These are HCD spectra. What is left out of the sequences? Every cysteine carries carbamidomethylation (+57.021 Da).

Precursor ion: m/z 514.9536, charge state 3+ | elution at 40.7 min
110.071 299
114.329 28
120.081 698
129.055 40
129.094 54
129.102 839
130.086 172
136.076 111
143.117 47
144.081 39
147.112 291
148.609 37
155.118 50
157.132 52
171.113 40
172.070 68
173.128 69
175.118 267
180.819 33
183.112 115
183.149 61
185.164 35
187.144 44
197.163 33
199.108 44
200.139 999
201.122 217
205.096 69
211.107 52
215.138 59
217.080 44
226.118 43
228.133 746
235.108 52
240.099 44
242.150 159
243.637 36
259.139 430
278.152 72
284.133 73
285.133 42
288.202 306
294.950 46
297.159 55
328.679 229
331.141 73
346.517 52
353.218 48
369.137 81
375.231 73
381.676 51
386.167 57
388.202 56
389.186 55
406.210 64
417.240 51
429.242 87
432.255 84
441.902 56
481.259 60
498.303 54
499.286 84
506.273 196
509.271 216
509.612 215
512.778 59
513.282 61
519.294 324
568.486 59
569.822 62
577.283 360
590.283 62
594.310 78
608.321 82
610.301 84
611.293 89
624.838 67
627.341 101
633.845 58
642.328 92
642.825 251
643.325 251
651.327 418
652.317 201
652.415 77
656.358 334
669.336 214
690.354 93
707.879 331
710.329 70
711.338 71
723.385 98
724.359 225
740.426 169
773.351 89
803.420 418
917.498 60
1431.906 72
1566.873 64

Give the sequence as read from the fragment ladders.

Neutral precursor mass: 1541.839 Da, from m/z 514.9536 at charge 3+.

For the y series, read from the C-terminus and start from water plus a proton (19.018):
y1 147.112: +128.094 = K
y2 278.152: +131.040 = M
y3 406.210: +128.058 = Q
y4 519.294: +113.084 = L/I
y5 656.358: +137.064 = H
y6 803.420: +147.062 = F
From the last y ion to the intact peptide (MH+): 739.43 = a gap (residues unknown)

b-ion ladder, read starting at the N-terminus, from a single proton (1.007):
b ion 499.286: +498.279 = a gap (residues unknown)
b ion 627.341: +128.055 = Q
b ion 740.426: +113.085 = L/I

So far the sequence reads (498.279 Da)QLFHLQMK, with masses in place of the unread parts. Leu and Ile weigh the same, so both are written L.

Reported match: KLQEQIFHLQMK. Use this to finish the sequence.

KLQE weighs 498.280, for the gap of 498.279.
Whole peptide: calculated 1541.839 Da, measured 1541.839.

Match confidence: very strong, 99%
Marked peaks:
147.11,y1+
278.15,y2+
406.21,y3+
519.29,y4+
656.36,y5+
328.68,y5++
803.42,y6+
707.88,y11++
499.29,b4+
627.34,b5+
740.43,b6+
512.78,b8++
129.10,y1-H2O+
130.09,y1-NH3+
388.20,y3-H2O+
389.19,y3-NH3+
642.33,y10-H2O++
642.83,y10-NH3++
353.22,b3-NH3+
624.84,b10-NH3++
690.35,b11-NH3++
509.27,parent-NH3+++
386.17,int QEQ
110.07,H immonium
120.08,F immonium
513.28,b8++ iso1
643.33,y10-NH3++ iso1